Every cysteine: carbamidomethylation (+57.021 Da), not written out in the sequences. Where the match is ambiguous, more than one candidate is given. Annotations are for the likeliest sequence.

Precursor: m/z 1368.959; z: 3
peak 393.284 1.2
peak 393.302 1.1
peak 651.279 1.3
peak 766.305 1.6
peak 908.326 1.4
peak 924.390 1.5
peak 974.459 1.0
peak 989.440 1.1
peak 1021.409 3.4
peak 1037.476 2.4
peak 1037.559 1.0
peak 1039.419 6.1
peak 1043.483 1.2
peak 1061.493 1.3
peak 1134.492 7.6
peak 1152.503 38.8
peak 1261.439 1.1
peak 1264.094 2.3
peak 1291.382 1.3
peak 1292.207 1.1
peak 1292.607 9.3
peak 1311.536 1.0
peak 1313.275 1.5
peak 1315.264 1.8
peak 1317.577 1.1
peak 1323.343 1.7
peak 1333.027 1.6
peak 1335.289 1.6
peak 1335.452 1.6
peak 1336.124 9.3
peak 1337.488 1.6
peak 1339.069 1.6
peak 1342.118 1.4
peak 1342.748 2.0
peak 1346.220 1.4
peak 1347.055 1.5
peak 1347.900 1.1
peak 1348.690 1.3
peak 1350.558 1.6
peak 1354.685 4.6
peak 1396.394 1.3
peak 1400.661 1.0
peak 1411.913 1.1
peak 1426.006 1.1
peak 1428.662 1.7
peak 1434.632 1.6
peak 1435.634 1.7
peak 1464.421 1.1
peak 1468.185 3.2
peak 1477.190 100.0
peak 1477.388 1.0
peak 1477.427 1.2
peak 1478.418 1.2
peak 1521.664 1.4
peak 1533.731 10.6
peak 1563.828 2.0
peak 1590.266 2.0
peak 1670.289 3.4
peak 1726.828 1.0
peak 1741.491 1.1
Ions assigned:
  1264.094 y24 2+
  1292.607 y25 2+ +G
  1336.124 y26 2+ +S
  1428.662 y28 2+ +GQ
  1477.190 y29 2+ +P
  1533.731 y30 2+ +L
  1590.266 y31 2+ +L
  1670.289 y32 2+ +C
  1726.828 y33 2+ +L
  766.305 b6
  1039.419 b8 +CL
  1152.503 b9 +L
  1434.632 b12 +PGQ
  1521.664 b13 +S
  1468.185 y29-H2O 2+
  908.326 b7-H2O
  1021.409 b8-H2O
  1134.492 b9-H2O
  1435.634 b12 M+1
Sequence: DCVYDLCLLPGQSGPLCDALAAYAAACQAAGGTVHPWR
Assignment confidence: low, 60%

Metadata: Sample source (organism): Mus musculus. Conditions of this sample: genotype: humanized sickle cell disease (Townes); material: urinary exosomes. Proteins were digested with trypsin. MS instrument: LTQ Orbitrap | fragmentation: CID.